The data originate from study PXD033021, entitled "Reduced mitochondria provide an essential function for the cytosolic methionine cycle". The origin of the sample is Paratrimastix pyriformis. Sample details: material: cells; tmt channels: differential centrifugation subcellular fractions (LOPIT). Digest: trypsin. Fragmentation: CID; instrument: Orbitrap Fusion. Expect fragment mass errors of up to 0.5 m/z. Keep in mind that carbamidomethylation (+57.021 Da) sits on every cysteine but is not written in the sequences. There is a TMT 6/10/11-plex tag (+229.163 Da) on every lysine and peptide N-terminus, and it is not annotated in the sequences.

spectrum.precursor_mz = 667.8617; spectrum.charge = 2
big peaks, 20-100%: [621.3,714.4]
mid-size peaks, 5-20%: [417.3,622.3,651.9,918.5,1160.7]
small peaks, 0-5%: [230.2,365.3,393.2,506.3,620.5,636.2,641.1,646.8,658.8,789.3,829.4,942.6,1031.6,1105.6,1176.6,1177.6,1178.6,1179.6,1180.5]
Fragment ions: 417.3 y_3, 714.4 y_6, 829.4 y_7, 942.6 y_8, 393.2 b_1, 506.3 b_2, 621.3 b_3, 789.3 b_5, 918.5 b_6, 1031.6 b_7, 1160.7 b_8, 365.3 a_1, 658.8 precursor-H2O 2+, 622.3 b_3 iso1
Possible peptides:
1. YIDPAEIER, 0.99
Modified residues: only the fixed ones
Monoisotopic mass: 1333.7081 Da
Bond coverage: 7 of 8
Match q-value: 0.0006
Source protein: C2 domain-containing protein (PAPYR_7348, A0ABQ8UD42)
Species: Paratrimastix pyriformis
Neutral mass: 1333.709 Da